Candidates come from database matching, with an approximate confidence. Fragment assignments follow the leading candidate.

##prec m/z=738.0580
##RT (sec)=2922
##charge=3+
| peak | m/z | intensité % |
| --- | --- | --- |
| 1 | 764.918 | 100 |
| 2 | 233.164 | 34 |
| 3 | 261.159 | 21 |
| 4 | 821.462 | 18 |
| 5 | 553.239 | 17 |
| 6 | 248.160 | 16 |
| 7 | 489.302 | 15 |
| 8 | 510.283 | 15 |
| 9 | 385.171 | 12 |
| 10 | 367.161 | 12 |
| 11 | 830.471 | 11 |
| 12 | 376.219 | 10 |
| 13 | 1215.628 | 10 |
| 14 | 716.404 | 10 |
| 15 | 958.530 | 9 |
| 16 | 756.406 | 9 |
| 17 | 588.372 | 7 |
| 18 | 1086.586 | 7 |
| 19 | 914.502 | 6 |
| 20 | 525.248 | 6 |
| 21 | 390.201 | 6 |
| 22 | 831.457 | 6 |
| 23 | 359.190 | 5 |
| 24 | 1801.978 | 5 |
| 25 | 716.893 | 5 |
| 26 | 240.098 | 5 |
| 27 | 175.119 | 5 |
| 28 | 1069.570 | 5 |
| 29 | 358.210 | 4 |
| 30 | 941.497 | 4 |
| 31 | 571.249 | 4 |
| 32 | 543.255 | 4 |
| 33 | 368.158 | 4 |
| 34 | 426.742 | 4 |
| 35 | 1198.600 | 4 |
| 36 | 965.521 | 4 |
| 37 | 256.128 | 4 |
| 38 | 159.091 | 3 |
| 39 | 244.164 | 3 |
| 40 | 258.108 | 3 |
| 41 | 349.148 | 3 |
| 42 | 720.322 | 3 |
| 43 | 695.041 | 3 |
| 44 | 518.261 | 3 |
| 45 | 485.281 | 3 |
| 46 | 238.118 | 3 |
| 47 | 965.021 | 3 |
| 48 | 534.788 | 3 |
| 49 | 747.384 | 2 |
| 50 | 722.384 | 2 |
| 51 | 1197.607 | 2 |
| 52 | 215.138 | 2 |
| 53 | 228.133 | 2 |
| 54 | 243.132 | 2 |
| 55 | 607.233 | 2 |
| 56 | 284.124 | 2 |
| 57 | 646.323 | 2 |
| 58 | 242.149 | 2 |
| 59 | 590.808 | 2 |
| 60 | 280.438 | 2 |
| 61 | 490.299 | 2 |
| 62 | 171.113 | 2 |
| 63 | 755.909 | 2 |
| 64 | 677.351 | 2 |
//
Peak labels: imm(W) (159.091), y(1) (175.119), a(3) (256.128), b(3) (284.124), b(4)-H2O (367.161), b(4) (385.171), y(8)^2 (426.742), a(5) (543.255), b(5)-H2O (553.239), b(5) (571.249), y(19)^3 (695.041), y(14)-H2O^2 (755.909), y(14)-NH3^2 (756.406), y(14)^2 (764.918), y(15)^2 (821.462), y(16)^2 (914.502), y(17)^2 (965.021), y(17)^2+i (965.521)
Candidate peptides:
#1 [Acetyl]-SGPTWLPPKQPEPARAPQGR, strong
Chemical formula: C99H154N30O28
Monoisotopic mass: 2211.1549 Da
Error: -1.2 ppm
Matched intensity: 43%
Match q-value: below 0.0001
Protein: Thyroid receptor-interacting protein 6 (TRIP6, Q15654)
Order taken from the database: G2-P3, P7-E12, P13-G19

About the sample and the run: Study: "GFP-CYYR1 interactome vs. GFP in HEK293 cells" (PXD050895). In terms of species, the sample is from Homo sapiens. Recorded for this sample: strain: HEK293; material: cell lysate; extract: GFP-Trap affinity pull-down. Proteins were subjected to digestion with trypsin. Instrument: Q Exactive HF-X (fragmentation by HCD).